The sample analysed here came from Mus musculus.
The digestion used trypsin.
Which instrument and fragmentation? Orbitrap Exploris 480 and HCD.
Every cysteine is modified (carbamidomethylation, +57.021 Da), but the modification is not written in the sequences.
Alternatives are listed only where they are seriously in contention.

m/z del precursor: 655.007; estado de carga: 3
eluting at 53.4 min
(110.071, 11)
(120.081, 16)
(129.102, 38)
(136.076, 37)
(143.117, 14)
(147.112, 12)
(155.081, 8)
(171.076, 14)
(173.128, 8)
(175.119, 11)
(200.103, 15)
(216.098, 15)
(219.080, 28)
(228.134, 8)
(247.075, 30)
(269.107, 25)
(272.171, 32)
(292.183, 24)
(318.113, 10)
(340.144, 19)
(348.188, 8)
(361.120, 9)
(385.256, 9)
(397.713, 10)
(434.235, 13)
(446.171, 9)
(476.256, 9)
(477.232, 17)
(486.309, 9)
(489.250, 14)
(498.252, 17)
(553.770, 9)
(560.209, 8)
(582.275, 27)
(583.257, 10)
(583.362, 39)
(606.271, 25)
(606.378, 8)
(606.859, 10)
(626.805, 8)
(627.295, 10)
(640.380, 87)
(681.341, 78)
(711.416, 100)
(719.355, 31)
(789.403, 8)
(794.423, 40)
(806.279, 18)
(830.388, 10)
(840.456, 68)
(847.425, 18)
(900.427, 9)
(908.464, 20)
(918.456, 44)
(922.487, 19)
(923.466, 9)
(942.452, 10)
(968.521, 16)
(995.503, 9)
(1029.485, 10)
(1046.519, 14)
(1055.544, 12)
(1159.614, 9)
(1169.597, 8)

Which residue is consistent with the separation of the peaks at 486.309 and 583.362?
Taking the difference yields 97.053, in agreement with proline (P), residue mass 97.053.

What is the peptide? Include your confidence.
MHALEVLNSQEAGPTLPR, 0.99

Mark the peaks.
110.071 is H immonium; 155.081 is internal-GP; 175.119 is y1+; 216.098 is internal-SQ; 228.134 is internal-LN; 269.107 is b2+; 272.171 is y2+; 292.183 is y5++; 340.144 is b3+; 385.256 is y3+; 397.713 is b7++; 476.256 is y9-NH3++; 486.309 is y4+; 489.250 is b9-H2O++; 498.252 is b9++; 553.770 is b10-NH3++; 582.275 is b5+; 583.362 is y5+; 626.805 is b11++; 640.380 is y6+; 681.341 is b6+; 711.416 is y7+; 794.423 is b7+; 840.456 is y8+; 908.464 is b8+; 968.521 is y9+; 995.503 is b9+; 1055.544 is y10+; 1169.597 is y11+

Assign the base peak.
The peak at m/z 711.416 belongs to y7+, i.e. the last 7 residues (AGPTLPR), charge 1+.